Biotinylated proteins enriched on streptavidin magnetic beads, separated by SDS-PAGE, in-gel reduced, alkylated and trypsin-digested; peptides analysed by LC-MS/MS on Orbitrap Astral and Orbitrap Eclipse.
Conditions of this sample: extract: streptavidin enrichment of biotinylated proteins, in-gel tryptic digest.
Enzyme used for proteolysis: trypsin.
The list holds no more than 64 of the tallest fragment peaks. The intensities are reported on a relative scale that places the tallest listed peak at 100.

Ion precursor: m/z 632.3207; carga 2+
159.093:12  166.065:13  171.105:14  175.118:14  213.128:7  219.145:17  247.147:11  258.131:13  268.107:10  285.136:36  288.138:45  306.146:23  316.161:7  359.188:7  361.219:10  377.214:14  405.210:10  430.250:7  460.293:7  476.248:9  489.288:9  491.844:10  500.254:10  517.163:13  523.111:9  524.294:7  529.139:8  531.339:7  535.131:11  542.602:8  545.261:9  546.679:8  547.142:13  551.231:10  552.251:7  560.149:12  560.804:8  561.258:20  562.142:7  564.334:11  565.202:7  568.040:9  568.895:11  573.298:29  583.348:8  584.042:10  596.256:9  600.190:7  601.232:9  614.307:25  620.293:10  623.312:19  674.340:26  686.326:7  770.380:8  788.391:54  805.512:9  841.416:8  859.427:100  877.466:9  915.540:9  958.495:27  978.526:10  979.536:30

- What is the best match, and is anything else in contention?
  ASFVANTPDVSR [very strong]

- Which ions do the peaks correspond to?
  175.118: y1
288.138: b3-H2O
306.146: b3
361.219: y3
405.210: b4
476.248: b5
573.298: y5
623.312: p-H2O^2
674.340: y6
770.380: b8-H2O
788.391: b8
841.416: y8-H2O
859.427: y8
958.495: y9

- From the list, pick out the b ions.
  b3, b4, b5 and b8.

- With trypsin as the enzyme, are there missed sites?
  Zero missed sites.

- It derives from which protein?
  Uncharacterized protein (TGME49_228150, S8F1C5), residues 704 to 715.